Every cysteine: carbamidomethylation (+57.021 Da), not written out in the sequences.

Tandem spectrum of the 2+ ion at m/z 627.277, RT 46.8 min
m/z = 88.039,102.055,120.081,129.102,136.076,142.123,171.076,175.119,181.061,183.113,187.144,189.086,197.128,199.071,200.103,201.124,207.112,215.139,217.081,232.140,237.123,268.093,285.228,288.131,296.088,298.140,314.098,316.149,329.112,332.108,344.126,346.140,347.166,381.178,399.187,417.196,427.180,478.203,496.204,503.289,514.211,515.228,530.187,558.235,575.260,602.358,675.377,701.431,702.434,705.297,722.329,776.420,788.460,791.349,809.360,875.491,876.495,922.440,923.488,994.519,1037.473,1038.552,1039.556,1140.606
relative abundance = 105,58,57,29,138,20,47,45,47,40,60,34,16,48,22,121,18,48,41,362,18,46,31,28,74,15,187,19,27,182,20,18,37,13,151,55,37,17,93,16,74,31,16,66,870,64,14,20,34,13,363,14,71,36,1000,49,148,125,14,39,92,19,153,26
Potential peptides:
#1 ESDISFPMDGR	confident
Mods: none
Formula: C52H80N14O20S
Calculated monoisotopic mass: 1252.5394 Da
Bond coverage: 9 of 10
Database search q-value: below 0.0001
Measured neutral mass: 1252.539 Da
Peak identities: 175.119 y1+ +R, 232.140 y2+ +G, 347.166 y3+ +D, 478.203 y4+ +M, 575.260 y5+ +P, 288.131 y5++, 722.329 y6+ +F, 809.360 y7+ +S, 922.440 y8+ +I, 1037.473 y9+ +D, 217.081 b2+ +ES, 332.108 b3+ +D, 558.235 y5-NH3+, 705.297 y6-NH3+, 791.349 y7-H2O+, 199.071 b2-H2O+, 314.098 b3-H2O+, 427.180 b4-H2O+, 514.211 b5-H2O+, 102.055 a1+, 189.086 a2+, 183.113 internal IS-H2O, 201.124 internal IS, 298.140 internal SDI-H2O, 316.149 internal SDI, 344.126 internal PMD, 88.039 immonium D, 120.081 immonium F
Likely also present: LTYSSVVNTIR/2 at m/z 626.85, with 215.139 b2+, 503.289 y4+, 602.358 y5+, 701.431 y6+, 788.460 y7+, 875.491 y8+, 1038.552 y9+

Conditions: Sample species: Sordaria macrospora. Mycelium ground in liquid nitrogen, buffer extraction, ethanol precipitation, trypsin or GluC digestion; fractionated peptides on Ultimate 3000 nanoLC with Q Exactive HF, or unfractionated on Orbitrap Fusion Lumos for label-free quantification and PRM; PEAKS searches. The peptides come from proteins digested with trypsin.